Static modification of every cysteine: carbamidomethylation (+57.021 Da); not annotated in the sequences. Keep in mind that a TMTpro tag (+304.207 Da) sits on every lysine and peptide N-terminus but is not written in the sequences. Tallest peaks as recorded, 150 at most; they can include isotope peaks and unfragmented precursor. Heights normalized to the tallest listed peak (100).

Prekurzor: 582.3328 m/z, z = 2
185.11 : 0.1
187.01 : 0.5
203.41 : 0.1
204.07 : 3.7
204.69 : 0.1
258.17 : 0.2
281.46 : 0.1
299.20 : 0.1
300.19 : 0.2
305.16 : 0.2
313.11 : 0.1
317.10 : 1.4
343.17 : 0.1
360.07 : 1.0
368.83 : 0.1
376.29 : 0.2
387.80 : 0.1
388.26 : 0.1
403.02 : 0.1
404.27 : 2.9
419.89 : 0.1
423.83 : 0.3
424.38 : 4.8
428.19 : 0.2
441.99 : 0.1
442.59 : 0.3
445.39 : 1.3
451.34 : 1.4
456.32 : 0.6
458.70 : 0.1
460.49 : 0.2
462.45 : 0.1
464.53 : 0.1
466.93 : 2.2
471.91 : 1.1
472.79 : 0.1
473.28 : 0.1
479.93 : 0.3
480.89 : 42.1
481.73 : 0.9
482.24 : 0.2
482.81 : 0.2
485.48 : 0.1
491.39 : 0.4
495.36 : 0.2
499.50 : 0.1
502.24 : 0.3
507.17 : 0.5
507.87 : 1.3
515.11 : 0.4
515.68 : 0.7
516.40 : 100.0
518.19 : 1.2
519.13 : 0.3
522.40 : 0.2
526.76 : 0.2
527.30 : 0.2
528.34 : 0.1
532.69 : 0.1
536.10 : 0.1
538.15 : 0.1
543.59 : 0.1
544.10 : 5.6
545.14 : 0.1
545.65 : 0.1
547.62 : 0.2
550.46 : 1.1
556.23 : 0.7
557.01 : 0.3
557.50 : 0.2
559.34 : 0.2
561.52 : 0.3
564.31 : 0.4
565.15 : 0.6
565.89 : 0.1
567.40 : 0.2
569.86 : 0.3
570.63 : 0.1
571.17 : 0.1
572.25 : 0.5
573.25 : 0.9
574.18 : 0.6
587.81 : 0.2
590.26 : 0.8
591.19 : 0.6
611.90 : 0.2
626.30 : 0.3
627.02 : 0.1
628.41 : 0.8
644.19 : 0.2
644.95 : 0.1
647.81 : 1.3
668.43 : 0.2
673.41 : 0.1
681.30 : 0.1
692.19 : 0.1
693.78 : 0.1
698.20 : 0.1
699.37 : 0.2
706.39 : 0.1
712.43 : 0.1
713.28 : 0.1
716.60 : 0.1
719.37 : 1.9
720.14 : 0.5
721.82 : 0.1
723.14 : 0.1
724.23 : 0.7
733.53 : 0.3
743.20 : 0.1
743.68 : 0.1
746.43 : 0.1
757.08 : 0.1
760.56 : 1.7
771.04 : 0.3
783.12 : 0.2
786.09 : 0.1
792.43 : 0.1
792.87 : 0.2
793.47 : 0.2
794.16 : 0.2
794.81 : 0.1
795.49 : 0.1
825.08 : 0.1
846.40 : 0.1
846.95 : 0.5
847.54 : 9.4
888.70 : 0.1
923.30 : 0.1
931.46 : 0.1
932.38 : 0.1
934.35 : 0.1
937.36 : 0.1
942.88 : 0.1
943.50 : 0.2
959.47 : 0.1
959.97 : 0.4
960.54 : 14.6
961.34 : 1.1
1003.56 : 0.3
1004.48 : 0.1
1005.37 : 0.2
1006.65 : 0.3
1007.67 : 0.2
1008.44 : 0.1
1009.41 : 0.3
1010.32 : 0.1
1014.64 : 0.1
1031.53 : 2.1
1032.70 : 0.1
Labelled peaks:
| m/z | ion |
|---|---|
| 204.07 | y2 +AN |
| 404.27 | b1 +V |
| 847.54 | b5 |
| 960.54 | b6 +I |
| 1031.53 | b7 +A |
| 961.34 | b6+i |
| 1032.70 | b7+i |
Peptide call: VSVEQIAN (90%)
Molecular formula: C44[13C]7H87N11[15N]2O17 | Precursor error: -0.7 ppm | Explained intensity: 15% | Backbone bonds with an ion: 4 of 7 | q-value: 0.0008 | Source protein: S-arrestin (Sag, P20443)

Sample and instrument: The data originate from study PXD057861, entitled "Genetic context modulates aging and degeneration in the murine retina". Sampled organism(s): Mus musculus. Recorded for this sample: material: retina; mixed conditions: nine mouse strains at 4, 12 and 18 months, both sexes, plus pooled carrier channel. Digestion enzyme: trypsin. Tandem mass spectra were obtained on Orbitrap Eclipse by means of CID fragmentation. MS2 resolution: low (0.5 m/z tolerance).